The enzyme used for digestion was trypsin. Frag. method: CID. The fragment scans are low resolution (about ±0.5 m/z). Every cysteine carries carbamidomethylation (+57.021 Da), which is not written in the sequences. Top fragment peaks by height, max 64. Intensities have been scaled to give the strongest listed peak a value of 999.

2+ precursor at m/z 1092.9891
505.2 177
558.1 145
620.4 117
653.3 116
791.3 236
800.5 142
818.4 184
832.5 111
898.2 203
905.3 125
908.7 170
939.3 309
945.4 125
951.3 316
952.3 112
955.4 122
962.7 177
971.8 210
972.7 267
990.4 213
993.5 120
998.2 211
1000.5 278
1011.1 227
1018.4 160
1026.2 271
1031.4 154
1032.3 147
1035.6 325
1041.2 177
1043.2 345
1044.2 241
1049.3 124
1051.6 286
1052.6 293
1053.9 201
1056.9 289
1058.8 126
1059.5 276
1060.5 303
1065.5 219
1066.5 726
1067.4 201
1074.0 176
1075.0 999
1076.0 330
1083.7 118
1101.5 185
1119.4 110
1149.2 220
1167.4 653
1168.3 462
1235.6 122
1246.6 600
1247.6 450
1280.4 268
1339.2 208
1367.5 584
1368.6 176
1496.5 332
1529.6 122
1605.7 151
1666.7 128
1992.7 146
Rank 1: ELFEGLESLTDCGGGDGTTAR
Chance of being right: 0.99
Modified residues: only the fixed ones; Monoisotopic mass: 2183.9641 Da; Error: -0.2 ppm; Observed mass: 2183.964 Da; Residues the ladder does not order: E1-L2, F3-E4, G5-L6, G17-R21
Peak annotations: 505.2: y5; 620.4: y6 +D; 791.3: y9 +GGG; 951.3: y10 +C; 1066.5: y11 +D; 1167.4: y12 +T; 1280.4: y13 +L; 1367.5: y14 +S; 1496.5: y15 +E; 1666.7: y17 +GL; 971.8: y19^2 +FE; 818.4: b7; 905.3: b8 +S; 1018.4: b9 +L; 1119.4: b10 +T; 800.5: b7-H2O; 1000.5: b9-H2O; 1101.5: b10-H2O; 1992.7: b20-H2O; 990.4: a9; 952.3: y10 iso1; 1067.4: y11 iso1; 1168.3: y12 iso1; 1368.6: y14 iso1